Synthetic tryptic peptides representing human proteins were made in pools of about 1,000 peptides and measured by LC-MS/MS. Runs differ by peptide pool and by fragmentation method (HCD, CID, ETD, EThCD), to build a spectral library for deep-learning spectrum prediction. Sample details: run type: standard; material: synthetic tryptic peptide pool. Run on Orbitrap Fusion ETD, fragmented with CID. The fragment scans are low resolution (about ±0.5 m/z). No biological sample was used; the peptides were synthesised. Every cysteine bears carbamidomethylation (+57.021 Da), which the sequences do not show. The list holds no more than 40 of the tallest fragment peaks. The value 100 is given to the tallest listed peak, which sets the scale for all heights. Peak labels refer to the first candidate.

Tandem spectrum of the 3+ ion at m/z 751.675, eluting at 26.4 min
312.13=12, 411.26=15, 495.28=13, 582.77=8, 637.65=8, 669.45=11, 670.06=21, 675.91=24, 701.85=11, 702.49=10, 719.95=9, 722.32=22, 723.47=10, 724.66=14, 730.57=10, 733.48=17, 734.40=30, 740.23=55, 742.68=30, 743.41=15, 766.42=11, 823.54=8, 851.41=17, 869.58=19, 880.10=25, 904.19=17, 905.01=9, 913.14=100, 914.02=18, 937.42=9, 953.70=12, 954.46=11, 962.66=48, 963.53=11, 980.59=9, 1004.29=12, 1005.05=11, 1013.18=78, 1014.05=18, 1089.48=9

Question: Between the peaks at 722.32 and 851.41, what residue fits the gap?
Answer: A residue mass of 129.04, that of glutamate (E), matches the observed gap of 129.09.

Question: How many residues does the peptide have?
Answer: Length: 20 residues.

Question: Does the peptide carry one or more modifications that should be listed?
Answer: Yes, as follows: oxidation on M19.

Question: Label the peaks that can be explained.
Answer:
312.13: b3-H2O
411.26: b4-H2O
495.28: y4
582.77: y10^2
637.65: b12^2
675.91: y18^3
701.85: b13^2
722.32: y6
723.47: y6 M+1
766.42: b14^2
823.54: b15^2
851.41: y7
869.58: y15^2
880.10: b16^2
913.14: y16^2
937.42: b17^2
962.66: y17^2
980.59: b18^2
1013.18: y18^2
1089.48: b10

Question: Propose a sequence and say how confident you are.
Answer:
  DLTVSSDHFSGQQENLNSM[Oxidation]K - 99%

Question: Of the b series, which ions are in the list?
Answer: b10, b12, b13, b14, b15, b16, b17 and b18.